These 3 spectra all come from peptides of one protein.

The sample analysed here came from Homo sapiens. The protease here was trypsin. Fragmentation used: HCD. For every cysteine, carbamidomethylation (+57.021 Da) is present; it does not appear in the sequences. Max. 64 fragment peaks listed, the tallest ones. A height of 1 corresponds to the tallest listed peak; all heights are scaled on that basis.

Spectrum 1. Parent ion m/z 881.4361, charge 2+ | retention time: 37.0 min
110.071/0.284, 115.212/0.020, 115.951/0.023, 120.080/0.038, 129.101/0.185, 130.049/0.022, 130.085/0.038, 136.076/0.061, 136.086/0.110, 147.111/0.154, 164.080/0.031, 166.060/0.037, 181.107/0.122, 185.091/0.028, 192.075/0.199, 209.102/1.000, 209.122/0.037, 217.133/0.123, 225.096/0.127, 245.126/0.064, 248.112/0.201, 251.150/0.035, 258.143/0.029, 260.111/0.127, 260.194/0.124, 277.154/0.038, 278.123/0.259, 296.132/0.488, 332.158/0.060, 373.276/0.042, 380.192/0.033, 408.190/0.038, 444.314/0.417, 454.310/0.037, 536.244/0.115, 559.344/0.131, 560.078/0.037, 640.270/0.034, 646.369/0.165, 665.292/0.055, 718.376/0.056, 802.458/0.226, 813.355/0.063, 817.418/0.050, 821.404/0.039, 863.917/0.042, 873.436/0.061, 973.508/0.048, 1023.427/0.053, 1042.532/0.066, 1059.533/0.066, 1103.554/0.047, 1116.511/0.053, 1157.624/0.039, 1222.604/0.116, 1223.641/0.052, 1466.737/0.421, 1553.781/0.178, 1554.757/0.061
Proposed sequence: AHSPFYQEGVSN(deam)ALLK
Posterior probability: 99%
Peaks accounted for:
  209.102 b2
  296.132 b3
  1466.737 y13
  444.314 y4
  110.071 Imm-H
  278.123 b3-H2O
  802.458 y8
  129.101 y1-H2O
  1553.781 y14
  646.369 y6
  147.111 y1
  559.344 y5
  225.096 HS internal
  260.194 y2
  217.133 PF-CO internal
  181.107 a2
  536.244 PFYQ internal
  1042.532 y10-NH3
  245.126 PF internal
  813.355 b7-H2O
  136.076 Imm-Y
  332.158 SPF internal
  373.276 y3
  120.080 Imm-F
  408.190 PFY internal
  130.085 y1-NH3
  185.091 SP internal

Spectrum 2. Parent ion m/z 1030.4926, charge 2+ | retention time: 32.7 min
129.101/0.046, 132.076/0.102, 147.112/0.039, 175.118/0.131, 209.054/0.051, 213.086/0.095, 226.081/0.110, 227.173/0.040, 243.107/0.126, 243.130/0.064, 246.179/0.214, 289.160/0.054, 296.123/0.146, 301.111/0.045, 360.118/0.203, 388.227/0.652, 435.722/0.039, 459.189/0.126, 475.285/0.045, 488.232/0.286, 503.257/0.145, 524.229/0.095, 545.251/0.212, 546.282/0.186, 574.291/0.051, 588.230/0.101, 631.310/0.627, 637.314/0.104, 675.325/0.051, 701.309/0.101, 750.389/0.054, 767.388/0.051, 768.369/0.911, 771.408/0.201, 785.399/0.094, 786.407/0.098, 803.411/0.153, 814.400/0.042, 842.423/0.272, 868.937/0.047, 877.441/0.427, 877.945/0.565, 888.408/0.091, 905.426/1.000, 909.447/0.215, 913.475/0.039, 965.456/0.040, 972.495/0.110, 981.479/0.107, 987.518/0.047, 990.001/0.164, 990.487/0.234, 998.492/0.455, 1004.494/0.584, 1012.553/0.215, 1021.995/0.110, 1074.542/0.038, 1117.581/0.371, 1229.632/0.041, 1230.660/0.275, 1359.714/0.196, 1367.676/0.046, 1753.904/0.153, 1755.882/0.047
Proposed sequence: NQPDM(ox)VELLVHHGADVNR
Posterior probability: 99%
Peaks accounted for:
  905.426 y8
  768.369 y7
  388.227 y3
  631.310 y6
  1004.494 y9
  877.945 y16-CH4SO++ isotope
  998.492 prec-CH4SO++
  877.441 y16-CH4SO++
  1117.581 y10
  1230.660 y11
  909.447 y16++
  360.118 PDM(ox) internal
  771.408 y14-CH4SO++
  1359.714 y12
  803.411 y14++
  503.257 y4
  175.118 y1
  459.189 PDM(ox)V internal
  243.107 b2
  226.081 b2-NH3
  701.309 PDM(ox)VEL internal
  588.230 PDM(ox)VE internal
  213.086 PD internal
  888.408 y8-NH3
  289.160 y2
  574.291 y5
  227.173 LL internal

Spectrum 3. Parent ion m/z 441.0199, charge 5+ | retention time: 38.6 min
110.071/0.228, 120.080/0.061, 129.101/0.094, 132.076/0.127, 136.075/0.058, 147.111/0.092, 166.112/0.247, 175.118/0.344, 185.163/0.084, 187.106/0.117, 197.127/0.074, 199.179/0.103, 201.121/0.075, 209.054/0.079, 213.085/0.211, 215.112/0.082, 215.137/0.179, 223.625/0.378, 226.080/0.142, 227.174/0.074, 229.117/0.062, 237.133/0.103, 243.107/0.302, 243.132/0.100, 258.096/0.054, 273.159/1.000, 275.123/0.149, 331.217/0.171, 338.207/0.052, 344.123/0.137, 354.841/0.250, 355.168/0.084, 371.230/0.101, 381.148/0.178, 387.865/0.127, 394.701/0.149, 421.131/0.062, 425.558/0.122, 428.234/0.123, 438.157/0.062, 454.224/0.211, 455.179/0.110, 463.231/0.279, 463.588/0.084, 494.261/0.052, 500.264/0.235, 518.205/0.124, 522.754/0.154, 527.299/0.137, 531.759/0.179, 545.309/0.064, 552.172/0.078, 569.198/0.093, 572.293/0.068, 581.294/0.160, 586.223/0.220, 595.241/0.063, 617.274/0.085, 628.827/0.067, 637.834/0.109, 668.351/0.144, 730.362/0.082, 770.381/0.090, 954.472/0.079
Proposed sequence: NQPDMVELLVHHGADVN(deam)RR
Posterior probability: 99%
Peaks accounted for:
  273.159 y4++
  223.625 y3++
  175.118 y1
  243.107 b2
  463.231 y8++
  354.841 y9+++
  166.112 y2++
  110.071 Imm-H
  586.223 b5
  454.224 y8-H2O++
  213.085 PD internal
  531.759 y9++
  215.137 EL-CO internal
  381.148 HGAD internal
  331.217 y2
  581.294 y10++
  522.754 y9-H2O++
  275.123 HH internal
  394.701 y7++
  226.080 b2-NH3
  344.123 PDM internal
  527.299 y4-H2O
  387.865 y10+++
  428.234 y3-H2O
  425.558 y11+++
  455.179 b4
  637.834 y11++
  199.179 LL-CO internal
  237.133 VH internal
  243.132 EL internal
  569.198 b5-NH3
  770.381 y7-H2O
  215.112 a2
  201.121 VE-CO internal
  227.174 LL internal
  628.827 y11-H2O++
  545.309 y4
  438.157 b4-NH3
  229.117 VE internal

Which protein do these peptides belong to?
Ankyrin repeat and SOCS box protein 6 (ASB6, Q9NWX5).

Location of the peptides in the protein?
AHSPFYQEGVSNALLK (60-75), NQPDMVELLVHHGADVNR (114-131), NQPDMVELLVHHGADVNRR (114-132).

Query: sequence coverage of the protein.
Coverage: 35 of 421 residues, 8%.